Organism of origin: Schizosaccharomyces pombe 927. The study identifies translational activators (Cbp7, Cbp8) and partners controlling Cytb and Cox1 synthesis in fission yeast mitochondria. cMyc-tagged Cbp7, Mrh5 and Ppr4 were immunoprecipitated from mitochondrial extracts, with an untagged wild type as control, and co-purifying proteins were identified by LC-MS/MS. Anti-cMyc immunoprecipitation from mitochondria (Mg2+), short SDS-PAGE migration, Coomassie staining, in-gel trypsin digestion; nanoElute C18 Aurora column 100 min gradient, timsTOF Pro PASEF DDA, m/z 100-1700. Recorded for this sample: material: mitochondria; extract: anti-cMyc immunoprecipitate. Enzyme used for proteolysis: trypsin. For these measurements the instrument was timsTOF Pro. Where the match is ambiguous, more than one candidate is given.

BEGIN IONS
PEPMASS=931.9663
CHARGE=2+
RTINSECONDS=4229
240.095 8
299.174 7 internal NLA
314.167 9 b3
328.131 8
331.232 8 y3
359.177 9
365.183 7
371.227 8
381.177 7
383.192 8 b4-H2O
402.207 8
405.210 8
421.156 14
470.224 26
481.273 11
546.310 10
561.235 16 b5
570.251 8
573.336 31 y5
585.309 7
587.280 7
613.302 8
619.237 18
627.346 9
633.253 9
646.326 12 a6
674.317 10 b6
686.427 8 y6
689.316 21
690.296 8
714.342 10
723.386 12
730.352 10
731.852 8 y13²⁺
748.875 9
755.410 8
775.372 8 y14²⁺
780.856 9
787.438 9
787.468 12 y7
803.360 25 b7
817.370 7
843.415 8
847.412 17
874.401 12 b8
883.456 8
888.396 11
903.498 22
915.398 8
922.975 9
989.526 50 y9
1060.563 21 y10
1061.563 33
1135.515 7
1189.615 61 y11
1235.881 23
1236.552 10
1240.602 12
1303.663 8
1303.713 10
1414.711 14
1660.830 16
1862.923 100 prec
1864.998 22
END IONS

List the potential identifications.
1) IAESC[Carbamidomethyl]IEASDTLQNLAK, probability 0.99

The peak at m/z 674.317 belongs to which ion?
The ion observed at m/z 674.317 is b6. It represents the first 6 residues (IAESCI), charge 1+.

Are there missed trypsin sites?
No, none.